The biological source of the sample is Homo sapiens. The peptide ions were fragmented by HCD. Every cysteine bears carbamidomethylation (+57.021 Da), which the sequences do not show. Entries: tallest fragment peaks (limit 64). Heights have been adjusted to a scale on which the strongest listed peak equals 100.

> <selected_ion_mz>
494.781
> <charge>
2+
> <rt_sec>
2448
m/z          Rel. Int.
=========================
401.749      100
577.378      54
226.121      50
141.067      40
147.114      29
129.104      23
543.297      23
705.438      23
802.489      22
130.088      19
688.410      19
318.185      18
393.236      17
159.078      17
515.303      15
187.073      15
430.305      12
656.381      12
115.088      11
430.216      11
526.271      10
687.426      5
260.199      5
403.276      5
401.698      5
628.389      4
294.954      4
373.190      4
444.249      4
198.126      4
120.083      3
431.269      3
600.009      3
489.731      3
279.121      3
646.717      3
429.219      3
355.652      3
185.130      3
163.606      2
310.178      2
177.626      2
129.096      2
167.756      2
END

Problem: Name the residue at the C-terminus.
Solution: Lysine [K].

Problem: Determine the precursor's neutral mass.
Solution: The value is 987.547 Da, the product of (m/z − 1.00728) and 2.

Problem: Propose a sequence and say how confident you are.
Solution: ADPQFGLIK
P(correct): 99%

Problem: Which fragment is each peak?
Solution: 147.114 [y1]; 260.199 [y2]; 430.305 [y4]; 577.378 [y5]; 705.438 [y6]; 802.489 [y7]; 401.749 [y7 2+]; 187.073 [b2]; 129.104 [y1-H2O]; 130.088 [y1-NH3]; 688.410 [y6-NH3]; 393.236 [y7-NH3 2+]; 159.078 [a2]; 198.126 [internal PQ-CO]; 226.121 [internal PQ]; 318.185 [internal FGL]; 373.190 [internal PQF]; 430.216 [internal PQFG]; 431.269 [internal FGLI]; 543.297 [internal PQFGL]; 656.381 [internal PQFGLI]; 120.083 [immonium F]

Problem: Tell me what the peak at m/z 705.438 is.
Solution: mz=705.438; ion=y6; description=the last 6 residues (QFGLIK), charge 1+